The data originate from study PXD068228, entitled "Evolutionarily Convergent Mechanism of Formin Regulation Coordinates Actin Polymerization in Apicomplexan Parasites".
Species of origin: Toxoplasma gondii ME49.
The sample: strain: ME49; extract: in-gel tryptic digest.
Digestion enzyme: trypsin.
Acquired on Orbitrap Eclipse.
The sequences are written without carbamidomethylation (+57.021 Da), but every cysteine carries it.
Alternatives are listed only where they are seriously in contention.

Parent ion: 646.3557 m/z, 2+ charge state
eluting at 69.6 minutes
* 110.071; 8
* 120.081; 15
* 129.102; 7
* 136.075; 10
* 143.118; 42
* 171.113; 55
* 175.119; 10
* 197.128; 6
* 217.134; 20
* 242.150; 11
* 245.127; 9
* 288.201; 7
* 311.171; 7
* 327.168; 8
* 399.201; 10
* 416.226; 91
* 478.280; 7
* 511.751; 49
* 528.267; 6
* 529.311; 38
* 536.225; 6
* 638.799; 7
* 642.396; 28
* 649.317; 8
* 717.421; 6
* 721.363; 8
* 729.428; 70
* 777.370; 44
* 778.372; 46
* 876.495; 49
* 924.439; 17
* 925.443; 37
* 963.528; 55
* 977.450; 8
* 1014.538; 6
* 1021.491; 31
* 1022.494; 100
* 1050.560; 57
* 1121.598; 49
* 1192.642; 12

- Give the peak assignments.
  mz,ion
175.119,y1 +R
416.226,y4 +PSG
529.311,y5 +L
642.396,y6 +L
729.428,y7 +S
963.528,y9 +SF
1050.560,y10 +S
1121.598,y11 +A
1192.642,y12 +A
171.113,b2 +VA
242.150,b3 +A
399.201,y4-NH3
311.171,b4-H2O
143.118,a2
120.081,imm F

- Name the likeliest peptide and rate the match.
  {"VAASSFSLLPSGR": "99%"}
Probable co-eluting peptide: GIVPFGAINCSR, 2+, precursor 645.84. Ions: y4 536.225, y7 777.370, y8 924.439, y9 1021.491